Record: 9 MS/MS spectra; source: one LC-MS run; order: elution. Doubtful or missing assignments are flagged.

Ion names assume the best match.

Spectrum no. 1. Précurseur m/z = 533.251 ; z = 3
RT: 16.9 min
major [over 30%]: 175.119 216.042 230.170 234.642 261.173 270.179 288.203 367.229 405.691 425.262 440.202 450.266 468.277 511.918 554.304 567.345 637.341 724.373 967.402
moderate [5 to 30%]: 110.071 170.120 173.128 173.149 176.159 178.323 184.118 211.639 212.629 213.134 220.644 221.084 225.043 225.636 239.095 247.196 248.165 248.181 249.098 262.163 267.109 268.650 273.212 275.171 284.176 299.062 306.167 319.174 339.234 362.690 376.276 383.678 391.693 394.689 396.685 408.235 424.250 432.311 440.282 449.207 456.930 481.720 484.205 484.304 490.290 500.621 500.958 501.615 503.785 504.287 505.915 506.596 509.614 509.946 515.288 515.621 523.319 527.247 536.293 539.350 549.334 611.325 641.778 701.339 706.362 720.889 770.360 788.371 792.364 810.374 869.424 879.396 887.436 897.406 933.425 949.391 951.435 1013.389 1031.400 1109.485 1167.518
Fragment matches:
- 110.071: H immonium
- 175.119: y1
- 184.118: b1^2
- 213.134: y3^2
- 216.042: Y(ph) immonium
- 225.636: b2-18^2
- 230.170: intact tag
- 234.642: b2^2
- 249.098: int. EH-18
- 267.109: int. EH
- 268.650: y4-18^2
- 275.171: b3-18^2
- 284.176: b3^2
- 288.203: y2
- 339.234: a1
- 362.690: y6-64^2
- 367.229: b1
- 394.689: y6^2
- 396.685: b4-18^2
- 405.691: b4^2
- 408.235: y3-17
- 425.262: y3
- 440.202: b5-18^2
- 440.282: a2
- 449.207: b5^2
- 450.266: b2-18
- 468.277: b2
- 511.918: parent-64^3
- 527.247: parent-18^3
- 536.293: y4-18
- 539.350: a3
- 549.334: b3-18
- 554.304: y4
- 567.345: b3
- 637.341: y5-64
- 701.339: y5
- 724.373: y6-64
- 770.360: y6-18
- 788.371: y6
- 792.364: b4-18
- 810.374: b4
- 879.396: b5-18
- 897.406: b5
- 967.402: y7-64
- 1013.389: y7-18
- 1031.400: y7
- 1109.485: b7-64
- 1167.518: y9-64
Candidates:
1) [TMT6plex]-HTVY[Phospho]SM[Oxidation]EHIR | high

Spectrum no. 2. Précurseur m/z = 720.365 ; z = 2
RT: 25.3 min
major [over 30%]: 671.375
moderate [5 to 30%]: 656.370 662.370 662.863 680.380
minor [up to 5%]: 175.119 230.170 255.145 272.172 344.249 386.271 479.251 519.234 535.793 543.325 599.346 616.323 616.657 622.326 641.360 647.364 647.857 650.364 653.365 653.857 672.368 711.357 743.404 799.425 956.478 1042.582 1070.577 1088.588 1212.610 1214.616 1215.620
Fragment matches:
- 175.119: y1
- 230.170: intact tag
- 255.145: y2-17
- 272.172: y2
- 386.271: b1
- 479.251: b8-98^2
- 519.234: b8-18^2
- 535.793: b9-98^2
- 543.325: y5
- 599.346: b4-98
- 671.375: parent-98^2
- 672.368: y6
- 711.357: parent-18^2
- 743.404: y7
- 799.425: b6-98
- 956.478: y10-98
- 1070.577: b9-98
Candidates:
1) [TMT6plex]-RGSS[Phospho]AESALPR | low
2) [TMT6plex]-RGS[Phospho]SAESALPR | low
The peaks do not settle the modification site.

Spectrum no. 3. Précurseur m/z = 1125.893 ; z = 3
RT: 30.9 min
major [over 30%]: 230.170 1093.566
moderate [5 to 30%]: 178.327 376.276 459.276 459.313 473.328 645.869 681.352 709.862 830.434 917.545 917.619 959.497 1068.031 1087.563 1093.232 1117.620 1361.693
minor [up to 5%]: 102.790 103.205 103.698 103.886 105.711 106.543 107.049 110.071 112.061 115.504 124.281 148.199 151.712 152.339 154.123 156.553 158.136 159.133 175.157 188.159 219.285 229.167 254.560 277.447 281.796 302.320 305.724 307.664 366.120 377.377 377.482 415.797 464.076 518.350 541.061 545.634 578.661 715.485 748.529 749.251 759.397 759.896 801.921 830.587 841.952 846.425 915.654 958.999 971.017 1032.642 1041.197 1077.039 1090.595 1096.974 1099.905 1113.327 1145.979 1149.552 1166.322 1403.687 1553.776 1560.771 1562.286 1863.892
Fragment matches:
- 230.170: intact tag
- 376.276: y1
- 415.797: y3^2
- 459.276: b4^2
- 459.313: y4^2
- 473.328: y2
- 645.869: y7^2
- 681.352: b8^2
- 709.862: b9^2
- 715.485: b2
- 759.397: b10^2
- 759.896: b10^2 isotope
- 801.921: y10-98^2
- 830.434: y11-98^2
- 830.587: y3
- 917.545: b4
- 917.619: y4
- 958.999: y14-98^2
- 959.497: y14-98^2 isotope
- 1032.642: y5
- 1093.232: parent-98^3
- 1117.620: b6
- 1361.693: b8
Candidates:
1) [TMT6plex]-QK[TMT6plex]SDAEEDGVTGS[Phospho]QDEEDSK[TMT6plex]PK[TMT6plex] | high

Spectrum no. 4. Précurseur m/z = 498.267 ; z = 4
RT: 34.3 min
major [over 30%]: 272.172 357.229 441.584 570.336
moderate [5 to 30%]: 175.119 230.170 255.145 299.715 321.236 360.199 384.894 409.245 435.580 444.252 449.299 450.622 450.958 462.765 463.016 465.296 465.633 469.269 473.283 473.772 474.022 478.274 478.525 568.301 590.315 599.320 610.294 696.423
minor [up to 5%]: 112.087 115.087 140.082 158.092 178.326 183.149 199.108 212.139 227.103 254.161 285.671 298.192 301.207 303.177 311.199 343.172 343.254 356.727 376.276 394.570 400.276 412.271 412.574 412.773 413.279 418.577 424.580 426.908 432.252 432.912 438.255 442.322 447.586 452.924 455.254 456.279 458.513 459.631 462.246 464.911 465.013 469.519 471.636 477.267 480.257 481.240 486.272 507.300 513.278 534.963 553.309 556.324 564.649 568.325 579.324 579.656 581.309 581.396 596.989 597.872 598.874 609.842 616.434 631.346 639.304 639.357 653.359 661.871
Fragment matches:
- 112.087: R-17 immonium
- 158.092: y1-17
- 175.119: y1
- 230.170: intact tag
- 285.671: y6^2
- 299.715: b3^2
- 303.177: y3
- 343.172: y4-17
- 343.254: b1
- 357.229: b4^2
- 360.199: y4
- 384.894: b8^3
- 418.577: b9^3
- 442.322: b2
- 473.283: y5
- 473.772: parent-98^4
- 474.022: parent-98^4 isotope
- 477.267: y10-98^2
- 553.309: y6-17
- 568.325: b8-17^2
- 570.336: y6
- 581.396: b3-17
- 590.315: y12-98^2
- 639.304: y12^2
- 639.357: y7-98
- 661.871: b10-98^2
- 696.423: b4-17
Candidates:
1) [TMT6plex]-LVRDPEGRTS[Phospho]PLGGAR | fairly high
2) [TMT6plex]-LVRDPEGRT[Phospho]SPLGGAR | very low
The peaks do not settle the modification site.

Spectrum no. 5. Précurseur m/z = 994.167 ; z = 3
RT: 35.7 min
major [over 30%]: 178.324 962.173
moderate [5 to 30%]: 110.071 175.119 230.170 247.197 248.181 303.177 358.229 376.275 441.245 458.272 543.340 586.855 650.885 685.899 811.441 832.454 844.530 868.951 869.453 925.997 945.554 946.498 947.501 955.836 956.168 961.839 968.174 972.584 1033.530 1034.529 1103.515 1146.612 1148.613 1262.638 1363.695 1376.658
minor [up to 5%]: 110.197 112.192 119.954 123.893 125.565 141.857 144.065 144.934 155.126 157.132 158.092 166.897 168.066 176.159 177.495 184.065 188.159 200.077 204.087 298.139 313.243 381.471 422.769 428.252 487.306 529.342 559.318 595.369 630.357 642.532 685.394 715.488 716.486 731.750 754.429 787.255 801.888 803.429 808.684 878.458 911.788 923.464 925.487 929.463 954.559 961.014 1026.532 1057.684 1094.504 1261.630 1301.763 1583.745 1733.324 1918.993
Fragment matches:
- 110.071: H immonium
- 158.092: y1-17
- 175.119: y1
- 230.170: intact tag
- 358.229: b1
- 422.769: b3^2
- 441.245: y4-17
- 458.272: y4
- 543.340: b6^2
- 559.318: y5
- 586.855: b7^2
- 630.357: y6
- 650.885: b8^2
- 685.394: b9-98^2
- 685.899: b9-98^2 isotope
- 715.488: b2
- 811.441: b11-98^2
- 832.454: y8
- 844.530: b3
- 868.951: b12-98^2
- 925.487: b13-98^2
- 925.997: b13-98^2 isotope
- 929.463: y9-17
- 946.498: y9
- 972.584: b5
- 1033.530: y10
- 1034.529: y10 isotope
- 1146.612: y11
- 1261.630: y12
- 1262.638: y12 isotope
- 1376.658: y13
Candidates:
1) [TMT6plex]-QK[TMT6plex]EAGLSQS[Phospho]HDDLSNTTATPSVR | fairly high

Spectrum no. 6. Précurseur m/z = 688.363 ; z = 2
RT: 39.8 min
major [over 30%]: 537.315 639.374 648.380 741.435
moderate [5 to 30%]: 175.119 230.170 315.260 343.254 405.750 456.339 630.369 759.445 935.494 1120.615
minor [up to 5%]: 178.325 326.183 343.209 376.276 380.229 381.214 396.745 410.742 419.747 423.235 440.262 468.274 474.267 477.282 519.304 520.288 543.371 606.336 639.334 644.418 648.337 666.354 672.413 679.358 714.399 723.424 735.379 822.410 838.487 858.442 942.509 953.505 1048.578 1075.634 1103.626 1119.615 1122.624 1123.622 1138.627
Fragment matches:
- 175.119: y1
- 230.170: intact tag
- 315.260: a1
- 326.183: y3-17
- 343.209: y3
- 343.254: b1
- 423.235: y4-17
- 440.262: y4
- 456.339: b2
- 520.288: y5-17
- 537.315: y5
- 543.371: b3
- 606.336: y6-98
- 639.374: parent-98^2
- 644.418: a4
- 672.413: b4
- 679.358: parent-18^2
- 735.379: y7-98
- 741.435: b5-98
- 822.410: y8-98
- 838.487: b6-98
- 935.494: y9-98
- 1103.626: b9-98
Candidates:
1) [TMT6plex]-ILSES[Phospho]PPPAR | high

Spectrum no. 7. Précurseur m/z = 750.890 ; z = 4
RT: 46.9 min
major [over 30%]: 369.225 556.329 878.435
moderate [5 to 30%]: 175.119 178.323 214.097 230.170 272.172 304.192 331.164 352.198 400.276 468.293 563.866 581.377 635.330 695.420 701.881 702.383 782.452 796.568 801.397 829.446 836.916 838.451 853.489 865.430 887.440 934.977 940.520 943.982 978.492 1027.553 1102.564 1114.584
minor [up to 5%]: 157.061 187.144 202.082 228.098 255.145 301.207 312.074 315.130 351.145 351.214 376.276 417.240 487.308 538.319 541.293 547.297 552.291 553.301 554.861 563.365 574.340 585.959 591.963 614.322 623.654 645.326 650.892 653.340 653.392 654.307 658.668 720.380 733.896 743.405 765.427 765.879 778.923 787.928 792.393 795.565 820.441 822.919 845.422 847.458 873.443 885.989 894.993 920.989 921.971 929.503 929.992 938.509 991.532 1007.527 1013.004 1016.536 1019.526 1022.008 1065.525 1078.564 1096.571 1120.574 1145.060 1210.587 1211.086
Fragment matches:
- 175.119: y1
- 202.082: int. SN
- 230.170: intact tag
- 255.145: y2-17
- 272.172: y2
- 301.207: b1
- 331.164: int. SAAT
- 351.214: y3-18
- 352.198: y3-17
- 369.225: y3
- 400.276: b2
- 468.293: y4
- 487.308: b3
- 556.329: b4-98
- 581.377: y5
- 645.326: b10^2
- 654.307: b4
- 695.420: y6
- 765.427: y7-17
- 765.879: b13^2
- 782.452: y7
- 787.928: b15-98^2
- 792.393: b14-18^2
- 801.397: b14^2
- 836.916: b15^2
- 838.451: b16-98^2
- 853.489: y8
- 878.435: b16-18^2
- 887.440: b16^2
- 894.993: b17-98^2
- 934.977: b17-18^2
- 938.509: b8-98
- 940.520: y9
- 943.982: b17^2
- 978.492: b18-18^2
- 1022.008: b19-18^2
- 1027.553: y10
- 1065.525: b20-18^2
- 1096.571: y11-18
- 1114.584: y11
- 1145.060: b22-17^2
- 1210.587: b23^2
- 1211.086: b23^2 isotope
Candidates:
1) [TMT6plex]-AVSS[Phospho]PPTSPRPGSAATISSSASNIVPPR | medium
2) [TMT6plex]-AVSSPPTS[Phospho]PRPGSAATISSSASNIVPPR | very low
The peaks do not settle the modification site.

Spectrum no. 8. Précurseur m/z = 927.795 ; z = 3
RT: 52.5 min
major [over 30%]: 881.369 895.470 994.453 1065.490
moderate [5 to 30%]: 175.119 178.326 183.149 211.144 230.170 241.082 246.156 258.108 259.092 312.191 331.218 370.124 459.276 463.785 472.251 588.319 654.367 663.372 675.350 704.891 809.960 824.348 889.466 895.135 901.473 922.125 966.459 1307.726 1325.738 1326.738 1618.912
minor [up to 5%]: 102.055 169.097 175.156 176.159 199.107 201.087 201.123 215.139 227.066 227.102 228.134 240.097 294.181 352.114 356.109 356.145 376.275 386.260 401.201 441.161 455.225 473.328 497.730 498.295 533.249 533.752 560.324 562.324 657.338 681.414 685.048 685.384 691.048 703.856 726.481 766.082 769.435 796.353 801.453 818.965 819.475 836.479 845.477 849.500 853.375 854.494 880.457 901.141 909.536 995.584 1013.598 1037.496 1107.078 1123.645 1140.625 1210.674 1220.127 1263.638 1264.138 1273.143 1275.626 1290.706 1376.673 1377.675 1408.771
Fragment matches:
- 102.055: E immonium
- 169.097: int. AP
- 175.119: y1
- 183.149: int. PL-28
- 199.107: int. TP
- 201.087: int. EA
- 211.144: int. PL
- 215.139: int. LT
- 227.102: int. PE
- 230.170: intact tag
- 240.097: int. QE-18
- 246.156: y2
- 258.108: int. QE
- 294.181: int. PLT-18
- 312.191: int. PLT
- 331.218: b1
- 455.225: y4-17
- 459.276: b2
- 463.785: y6^2
- 472.251: y4
- 498.295: y7-98^2
- 560.324: a3
- 562.324: y8-98^2
- 588.319: b3
- 654.367: y10-98^2
- 657.338: b4-18
- 675.350: b4
- 681.414: int. PK[TMT6plex]PE
- 704.891: y11-98^2
- 796.353: a5
- 809.960: y13-98^2
- 824.348: b5
- 845.477: y14-98^2
- 853.375: a6
- 881.369: b6
- 895.135: parent-98^3
- 909.536: y6-17
- 922.125: parent-17^3
- 966.459: a7
- 994.453: b7
- 995.584: y7-98
- 1037.496: a8
- 1065.490: b8
- 1123.645: y8-98
- 1210.674: y9-98
- 1275.626: b10
- 1307.726: y10-98
- 1376.673: b11
- 1377.675: b11 isotope
- 1408.771: y11-98
- 1618.912: y13-98
Candidates:
1) [TMT6plex]-TQESC[Methylthio]GIAPLTPSQS[Phospho]PK[TMT6plex]PEAR | fairly high

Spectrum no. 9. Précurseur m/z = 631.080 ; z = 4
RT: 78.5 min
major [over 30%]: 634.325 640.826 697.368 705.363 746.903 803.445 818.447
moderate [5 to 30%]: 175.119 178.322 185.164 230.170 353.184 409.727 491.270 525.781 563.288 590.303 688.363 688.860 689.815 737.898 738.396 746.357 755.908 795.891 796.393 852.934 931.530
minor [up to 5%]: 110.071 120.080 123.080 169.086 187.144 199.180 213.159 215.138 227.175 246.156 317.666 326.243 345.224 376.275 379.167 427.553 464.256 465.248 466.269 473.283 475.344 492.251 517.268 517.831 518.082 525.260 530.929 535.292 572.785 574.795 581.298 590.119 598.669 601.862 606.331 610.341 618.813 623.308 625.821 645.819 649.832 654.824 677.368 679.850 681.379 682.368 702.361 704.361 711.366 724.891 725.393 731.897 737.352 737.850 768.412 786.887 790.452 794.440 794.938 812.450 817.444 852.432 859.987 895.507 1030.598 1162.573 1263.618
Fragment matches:
- 110.071: H immonium
- 175.119: y1
- 185.164: int. IV-28
- 187.144: int. LT-28
- 199.180: int. LI-28
- 213.159: int. IV
- 215.138: int. LT
- 227.175: int. LI
- 230.170: intact tag
- 246.156: y2
- 326.243: int. LIV
- 345.224: y3
- 379.167: b1
- 464.256: a2
- 473.283: y4
- 491.270: y9^2
- 492.251: b2
- 525.781: y10-98^2
- 530.929: y14^3
- 535.292: a3
- 563.288: b3
- 590.303: y11-98^2
- 606.331: a4
- 610.341: y5
- 634.325: b4
- 640.826: y12-98^2
- 677.368: a5
- 681.379: y6
- 689.815: y12^2
- 697.368: y13-98^2
- 705.363: b5
- 737.352: y13-18^2
- 737.850: y13-17^2
- 746.357: y13^2
- 746.903: y14-98^2
- 768.412: y7
- 786.887: y14-18^2
- 790.452: a6
- 795.891: y14^2
- 796.393: y14^2 isotope
- 803.445: y15-98^2
- 818.447: b6
- 852.432: y15^2
- 852.934: y15^2 isotope
- 859.987: y16-98^2
- 895.507: y17-98^2
- 931.530: b7
- 1030.598: b8
Candidates:
1) [TMT6plex]-C[Methylthio]LAAALIVLTES[Phospho]GRSAHQVAR | high

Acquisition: The sample analysed here came from Mus musculus. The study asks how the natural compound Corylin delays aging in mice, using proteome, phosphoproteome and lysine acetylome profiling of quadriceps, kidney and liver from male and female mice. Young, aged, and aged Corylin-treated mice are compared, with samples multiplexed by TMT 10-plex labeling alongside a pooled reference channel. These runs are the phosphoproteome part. Recorded for this sample: strain: C57BL/6J; material: quadriceps muscle; extract: TiO2 phosphopeptide enrichment (acetyl-lysine flow-through); sex: male; mixed groups: young, aged, aged + Corylin, pooled reference. Proteins were cut into peptides with trypsin. Measured on Orbitrap Fusion Lumos.